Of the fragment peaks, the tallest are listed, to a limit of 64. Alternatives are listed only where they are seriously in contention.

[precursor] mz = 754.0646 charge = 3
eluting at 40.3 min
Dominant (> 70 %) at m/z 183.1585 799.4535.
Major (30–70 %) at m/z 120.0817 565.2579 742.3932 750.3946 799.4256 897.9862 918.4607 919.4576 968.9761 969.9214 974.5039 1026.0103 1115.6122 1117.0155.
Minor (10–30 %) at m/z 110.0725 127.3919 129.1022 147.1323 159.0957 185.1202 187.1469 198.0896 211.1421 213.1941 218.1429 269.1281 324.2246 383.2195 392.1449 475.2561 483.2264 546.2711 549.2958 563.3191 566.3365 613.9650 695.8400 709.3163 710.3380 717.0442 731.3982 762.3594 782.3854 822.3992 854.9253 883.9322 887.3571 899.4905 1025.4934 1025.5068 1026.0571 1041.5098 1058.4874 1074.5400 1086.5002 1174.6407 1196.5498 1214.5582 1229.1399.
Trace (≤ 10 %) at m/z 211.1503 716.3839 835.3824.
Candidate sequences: {"LPITAGQVDHIGC(cam)VGPVNDVAK": 0.90}
Chemical formula: C98H162N28O31S
Calculated mass: 2259.1682 Da
Precursor error: +1.7 ppm
Backbone bonds with an ion: 8 of 21
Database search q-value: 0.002
Protein's organism: Vitis vinifera
Precursor neutral mass: 2259.172 Da
Order not shown by the fragments: L1-P2, A5-G12, C13-V14, P16-V17, N18-V20, A21-K22
Matched peaks:
* 218.1429 = y2
* 546.2711 = y5
* 742.3932 = y7
* 799.4256 = y8
* 1058.4874 = y10
* 918.4607 = y18++
* 968.9761 = y19++
* 1025.5068 = y20++
* 211.1421 = b2
* 324.2246 = b3
* 731.3982 = b14++
* 129.1022 = y1-H2O
* 782.3854 = y8-NH3
* 1041.5098 = y10-NH3
* 549.2958 = y11-H2O++
* 383.2195 = int. PITA
* 110.0725 = imm(H)
* 1026.0103 = y20++ M+1

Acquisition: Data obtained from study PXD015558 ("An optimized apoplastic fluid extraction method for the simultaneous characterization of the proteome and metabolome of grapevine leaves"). The material is from Vitis vinifera. Sample details: material: leaf apoplastic fluid; extract: apoplastic proteins, methanol/ammonium acetate precipitated, in-gel trypsin digest. Proteins were digested with trypsin. The instrument used was TripleTOF 6600.